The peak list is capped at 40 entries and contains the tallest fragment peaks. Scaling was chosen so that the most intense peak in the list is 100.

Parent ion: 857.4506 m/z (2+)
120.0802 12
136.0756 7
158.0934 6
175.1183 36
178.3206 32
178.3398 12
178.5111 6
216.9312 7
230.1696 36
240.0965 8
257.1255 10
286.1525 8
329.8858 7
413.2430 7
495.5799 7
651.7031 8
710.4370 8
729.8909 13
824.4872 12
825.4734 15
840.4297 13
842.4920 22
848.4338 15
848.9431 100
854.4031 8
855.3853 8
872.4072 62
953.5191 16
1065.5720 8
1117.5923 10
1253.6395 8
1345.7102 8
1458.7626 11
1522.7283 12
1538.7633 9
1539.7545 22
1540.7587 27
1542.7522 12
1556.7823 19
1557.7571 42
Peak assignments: 175.1183 -> y1, 872.4072 -> y6, 257.1255 -> b2, 842.4920 -> b5, 158.0934 -> y1-NH3, 286.1525 -> y2-NH3, 855.3853 -> y6-NH3, 240.0965 -> b2-NH3, 710.4370 -> b4-NH3, 824.4872 -> b5-H2O, 825.4734 -> b5-NH3, 953.5191 -> b6-NH3, 848.4338 -> precursor-H2O 2+, 848.9431 -> precursor-NH3 2+, 120.0802 -> Imm-F, 136.0756 -> Imm-Y, 230.1696 -> intact tag
Candidate peptides: {"QQLK(tmt)DQYFMQR": "moderate, 70%", "another sequence or form": "very low, 30%"}
Neutral mass: 1712.887 Da

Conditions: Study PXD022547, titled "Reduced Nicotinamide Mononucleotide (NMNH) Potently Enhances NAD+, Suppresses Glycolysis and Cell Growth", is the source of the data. The sample is from Homo sapiens. Proteins extracted in 8 M urea, reduced, alkylated, trypsin digested 14 h, TMT sixplex labelled, pooled, desalted, HPLC fractionated; nano-LC-MS/MS on Orbitrap Fusion Lumos in data-dependent acquisition. Protein cleavage by trypsin. Run on Orbitrap Fusion Lumos, fragmented with HCD.